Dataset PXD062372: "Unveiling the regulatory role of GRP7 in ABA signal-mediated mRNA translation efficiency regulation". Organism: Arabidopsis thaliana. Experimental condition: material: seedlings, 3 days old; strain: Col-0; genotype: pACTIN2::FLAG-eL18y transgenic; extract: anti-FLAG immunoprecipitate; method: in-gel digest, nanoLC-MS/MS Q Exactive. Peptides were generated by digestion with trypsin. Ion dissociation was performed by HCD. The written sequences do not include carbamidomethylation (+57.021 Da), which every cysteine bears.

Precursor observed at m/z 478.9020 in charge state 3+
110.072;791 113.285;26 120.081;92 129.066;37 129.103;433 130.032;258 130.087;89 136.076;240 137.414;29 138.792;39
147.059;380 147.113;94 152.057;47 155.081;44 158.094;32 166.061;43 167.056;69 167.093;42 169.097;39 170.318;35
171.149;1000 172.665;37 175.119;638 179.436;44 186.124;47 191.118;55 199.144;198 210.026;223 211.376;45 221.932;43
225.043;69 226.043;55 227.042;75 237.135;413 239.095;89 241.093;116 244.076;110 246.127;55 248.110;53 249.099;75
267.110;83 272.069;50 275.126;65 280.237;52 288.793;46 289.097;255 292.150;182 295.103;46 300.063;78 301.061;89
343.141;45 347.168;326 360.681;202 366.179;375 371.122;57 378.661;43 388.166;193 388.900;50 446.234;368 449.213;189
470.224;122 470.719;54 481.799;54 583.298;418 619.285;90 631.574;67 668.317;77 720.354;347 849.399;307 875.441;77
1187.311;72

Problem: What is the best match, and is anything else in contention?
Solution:
* VICNVEHHVGDR, probability 99%

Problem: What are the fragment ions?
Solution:
110.072 imm(H)
158.094 y1-NH3+
175.119 y1+
292.150 y5++
347.168 y3+
360.681 y6++
366.179 internal-VEH
388.166 internal-ICN
446.234 y4+
583.298 y5+
668.317 y11++
720.354 y6+
849.399 y7+

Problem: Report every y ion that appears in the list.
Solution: y1, y3, y4, y5, y6, y7 and y11.

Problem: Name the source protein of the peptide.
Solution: Large ribosomal subunit protein uL2x (RPL8C, Q42064), residues 112 to 123.